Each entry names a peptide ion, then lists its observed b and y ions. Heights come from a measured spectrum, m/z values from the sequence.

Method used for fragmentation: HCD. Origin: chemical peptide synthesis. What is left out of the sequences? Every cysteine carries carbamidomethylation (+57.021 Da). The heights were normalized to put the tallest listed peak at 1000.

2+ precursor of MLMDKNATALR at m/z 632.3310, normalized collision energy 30
  175.119;180 <y1>
  245.132;710 <b2>
  288.203;30 <y2>
  359.240;80 <y3>
  376.172;40 <b3>
  387.235;170 <y7^2>
  444.749;180 <y8^2>
  460.288;140 <y4>
  491.199;110 <b4>
  510.269;780 <y9^2>
  531.325;260 <y5>
  566.811;500 <y10^2>
  619.294;30 <b5>
  645.368;780 <y6>
  733.337;40 <b6>
  773.463;450 <y7>
  804.374;40 <b7>
  888.490;690 <y8>
  1019.530;1000 <y9>
  1089.543;10 <b10>
  1132.614;120 <y10>

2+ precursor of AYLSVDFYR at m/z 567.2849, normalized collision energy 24
  175.119;20 <y1>
  235.108;800 <b2>
  338.182;20 <y2>
  348.192;160 <b3>
  435.224;50 <b4>
  450.235;150 <y7^2>
  485.251;80 <y3>
  531.766;40 <y8^2>
  600.278;270 <y4>
  699.346;260 <y5>
  786.378;1000 <y6>
  899.462;770 <y7>
  1062.526;10 <y8>

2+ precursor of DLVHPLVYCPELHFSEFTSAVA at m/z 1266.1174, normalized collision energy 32
  229.118;160 <b2>
  328.187;50 <b3>
  465.246;1000 <b4>
  562.298;80 <b5>
  675.382;210 <b6>
  774.451;270 <b7>
  787.395;220 <b13^2>
  860.929;140 <b14^2>
  904.445;150 <b15^2>
  937.514;140 <b8>
  968.967;310 <b16^2>
  1042.501;150 <b17^2>
  1093.025;110 <b18^2>
  1095.510;80 <y10>
  1097.545;120 <b9>
  1136.541;80 <b19^2>
  1172.059;80 <b20^2>
  1221.594;60 <b21^2>
  1323.640;70 <b11>
  1436.724;80 <b12>

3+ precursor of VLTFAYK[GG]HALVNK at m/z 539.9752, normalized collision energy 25
  147.113;10 <y1>
  213.160;150 <b2>
  261.156;40 <y2>
  314.207;30 <b3>
  360.224;20 <y3>
  462.275;10 <y7^2>
  469.261;40 <b7^2>
  473.308;10 <y4>
  543.806;50 <y8^2>
  579.325;140 <y9^2>
  652.859;190 <y10^2>
  681.404;30 <y6>
  695.376;20 <b6>
  703.383;1000 <y11^2>
  759.925;150 <y12^2>
  923.542;10 <y7>
  1086.605;10 <y8>
  1145.610;20 <b9>
  1157.643;20 <y9>

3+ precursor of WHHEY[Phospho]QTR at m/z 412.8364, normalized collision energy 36
  175.119;820 <y1>
  276.167;570 <y2>
  324.146;200 <b2>
  404.225;410 <y3>
  457.182;1000 <y6^2>
  461.204;140 <b3>
  525.711;160 <y7^2>
  647.255;580 <y4>
  776.297;830 <y5>
  913.356;410 <y6>

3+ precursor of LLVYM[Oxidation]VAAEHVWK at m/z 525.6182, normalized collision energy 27
  147.113;60 <y1>
  227.175;610 <b2>
  326.244;70 <b3>
  333.192;130 <y2>
  385.203;20 <y6^2>
  420.722;30 <y7^2>
  432.261;40 <y3>
  470.256;30 <y8^2>
  543.774;300 <y9^2>
  569.319;80 <y4>
  625.305;690 <y10^2>
  636.343;40 <b5>
  674.840;1000 <y11^2>
  698.362;80 <y5>
  731.382;300 <y12^2>
  735.411;20 <b6>
  769.399;240 <y6>
  840.436;360 <y7>
  939.505;320 <y8>
  1086.540;140 <y9>
  1249.603;30 <y10>

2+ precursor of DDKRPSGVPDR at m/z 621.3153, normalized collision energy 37
  175.119;260 <y1>
  387.199;30 <y3>
  442.241;20 <y8^2>
  506.288;1000 <y9^2>
  515.257;40 <b4>
  543.289;10 <y5>
  563.802;110 <y10^2>
  612.310;40 <b5>
  630.321;10 <y6>
  727.373;260 <y7>
  855.432;40 <b8>
  952.485;10 <b9>
  1067.512;80 <b10>

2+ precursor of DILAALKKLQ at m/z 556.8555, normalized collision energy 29
  147.076;275 <y1>
  229.118;736 <b2>
  260.160;88 <y2>
  342.202;472 <b3>
  350.739;66 <y6^2>
  386.258;286 <y7^2>
  388.255;132 <y3>
  413.239;253 <b4>
  442.800;1000 <y8^2>
  483.821;55 <b9^2>
  484.277;187 <b5>
  499.342;165 <y9^2>
  516.350;187 <y4>
  597.361;55 <b6>
  629.434;220 <y5>
  700.472;363 <y6>
  771.509;428 <y7>
  853.551;88 <b8>
  884.593;198 <y8>
  966.635;77 <b9>

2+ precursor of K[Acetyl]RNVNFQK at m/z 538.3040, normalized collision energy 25
  147.113;640 <y1>
  275.171;210 <y2>
  327.214;30 <b2>
  327.688;200 <b5^2>
  401.222;390 <b6^2>
  422.240;240 <y3>
  441.257;30 <b3>
  453.251;20 <y7^2>
  465.251;240 <b7^2>
  536.283;130 <y4>
  540.325;180 <b4>
  654.368;600 <b5>
  749.394;30 <y6>
  801.437;760 <b6>
  929.495;1000 <b7>

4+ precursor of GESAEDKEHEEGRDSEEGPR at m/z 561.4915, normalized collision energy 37
  175.119;80 <y1>
  187.071;690 <b2>
  272.172;30 <y2>
  274.103;110 <b3>
  329.193;370 <y3>
  458.236;190 <y4>
  466.540;150 <y12^3>
  473.223;10 <y8^2>
  492.207;20 <b9^2>
  501.734;470 <y9^2>
  509.554;20 <y13^3>
  552.252;370 <y14^3>
  566.255;460 <y10^2>
  587.278;40 <y5>
  590.594;410 <y15^3>
  630.776;600 <y11^2>
  633.609;390 <y16^3>
  657.288;560 <y17^3>
  674.310;190 <y6>
  686.298;1000 <y18^3>
  690.282;40 <b19^3>
  699.306;990 <y12^2>
  717.305;20 <b7>
  763.827;700 <y13^2>
  789.337;100 <y7>
  827.874;330 <y14^2>
  846.348;10 <b8>
  885.388;350 <y15^2>
  893.362;20 <b16^2>
  949.909;230 <y16^2>
  985.428;40 <y17^2>
  1002.460;10 <y9>

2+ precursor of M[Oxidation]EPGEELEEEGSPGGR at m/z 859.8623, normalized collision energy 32
  175.119;30 <y1>
  232.140;10 <y2>
  277.085;190 <b2>
  289.162;30 <y3>
  374.138;30 <b3>
  386.215;390 <y4>
  431.159;20 <b4>
  473.247;90 <y5>
  530.268;320 <y6>
  560.202;30 <b5>
  659.311;240 <y7>
  689.245;30 <b6>
  721.823;1000 <y14^2>
  788.353;330 <y8>
  802.329;20 <b7>
  917.396;420 <y9>
  931.371;10 <b8>
  1030.480;320 <y10>
  1159.523;240 <y11>
  1288.565;70 <y12>
  1345.587;160 <y13>
  1442.639;510 <y14>